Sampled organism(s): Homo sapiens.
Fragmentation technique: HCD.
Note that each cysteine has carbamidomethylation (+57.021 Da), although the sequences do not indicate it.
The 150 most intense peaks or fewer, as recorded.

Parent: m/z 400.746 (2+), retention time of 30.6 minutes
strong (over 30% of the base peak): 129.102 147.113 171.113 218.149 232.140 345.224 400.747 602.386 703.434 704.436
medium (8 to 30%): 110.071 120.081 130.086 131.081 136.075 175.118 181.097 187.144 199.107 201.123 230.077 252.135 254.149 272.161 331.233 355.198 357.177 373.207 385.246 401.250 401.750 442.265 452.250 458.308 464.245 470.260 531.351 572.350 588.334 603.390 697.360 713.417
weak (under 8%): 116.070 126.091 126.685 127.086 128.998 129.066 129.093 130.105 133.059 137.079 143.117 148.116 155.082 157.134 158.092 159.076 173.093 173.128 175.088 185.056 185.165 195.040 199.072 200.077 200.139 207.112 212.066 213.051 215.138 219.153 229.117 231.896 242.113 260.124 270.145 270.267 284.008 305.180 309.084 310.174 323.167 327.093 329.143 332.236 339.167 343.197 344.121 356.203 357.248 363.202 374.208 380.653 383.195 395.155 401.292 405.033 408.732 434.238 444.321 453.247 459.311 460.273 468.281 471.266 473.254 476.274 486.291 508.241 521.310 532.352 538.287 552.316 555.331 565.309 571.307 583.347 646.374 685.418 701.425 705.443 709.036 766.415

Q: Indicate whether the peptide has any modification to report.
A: Modifications to report: none.

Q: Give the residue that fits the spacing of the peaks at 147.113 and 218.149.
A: Gap 71.036: alanine (A), residue mass 71.037.

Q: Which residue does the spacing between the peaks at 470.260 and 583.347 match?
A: A gap of 113.087 fits leucine or isoleucine (L/I), residue mass 113.084.

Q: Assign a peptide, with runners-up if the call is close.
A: PTASLIAK - 99%

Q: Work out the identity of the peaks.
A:
703.434  y7
602.386  y6
400.747  precursor++
129.102  y1-H2O
704.436  y7 13C
171.113  a2
218.149  y2
147.113  y1
199.107  b2
130.086  y1-NH3
603.390  y6 13C
331.233  y3
401.250  precursor++ 13C
531.351  y5
254.149  int ASL-H2O
470.260  b5
452.250  b5-H2O
373.207  int TASL
201.123  y2-NH3
181.097  b2-H2O
252.135  b3-H2O
385.246  int ASLI
272.161  int ASL
131.081  int AS-CO
442.265  a5
357.177  b4
401.750  precursor++ 13C2
260.124  int TAS
200.139  y2-H2O
705.443  y7 13C2
159.076  int AS
444.321  y4
685.418  y7-H2O
374.208  int TASL 13C
339.167  b4-H2O
583.347  b6
242.113  int TAS-H2O
219.153  y2 13C
270.145  b3
173.093  int TA
332.236  y3 13C
532.352  y5 13C
471.266  b5 13C
130.105  y1-H2O 13C
155.082  int TA-H2O
148.116  y1 13C